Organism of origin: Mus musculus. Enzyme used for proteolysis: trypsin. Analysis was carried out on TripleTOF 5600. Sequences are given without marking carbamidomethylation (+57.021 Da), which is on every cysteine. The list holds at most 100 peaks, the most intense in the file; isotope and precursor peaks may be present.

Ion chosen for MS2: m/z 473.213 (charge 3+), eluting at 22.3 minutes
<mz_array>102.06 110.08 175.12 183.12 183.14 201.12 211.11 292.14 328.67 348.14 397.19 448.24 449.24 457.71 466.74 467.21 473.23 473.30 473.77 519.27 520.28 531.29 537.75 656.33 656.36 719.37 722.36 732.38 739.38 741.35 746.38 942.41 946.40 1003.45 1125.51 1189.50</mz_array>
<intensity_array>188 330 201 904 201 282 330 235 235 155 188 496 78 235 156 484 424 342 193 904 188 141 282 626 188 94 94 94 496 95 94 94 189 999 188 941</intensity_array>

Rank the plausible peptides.
EVDAAEM(ox)HAICR, near certain

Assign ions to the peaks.
- y8+, 1003.45
- y10+, 1189.50
- y4+, 519.27
- y5+, 656.33
- y6-CH4SO+, 739.38
- y3+, 448.24
- prec-H2O+++, 467.21
- b2-H2O+, 211.11
- a2+, 201.12
- y9++, 537.75
- y5++, 328.67
- y7-H2O++, 457.71
- y1+, 175.12
- y3+ isotope, 449.24

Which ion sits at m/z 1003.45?
m/z 1003.45 corresponds to y8+, i.e. the last 8 residues (AEMHAICR), charge 1+.

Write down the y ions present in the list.
y1, y3, y4, y5, y8, y9 and y10.

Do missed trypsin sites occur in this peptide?
There are none.

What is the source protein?
Extracellular superoxide dismutase [Cu-Zn] (Sod3, O09164), residues 67 to 78.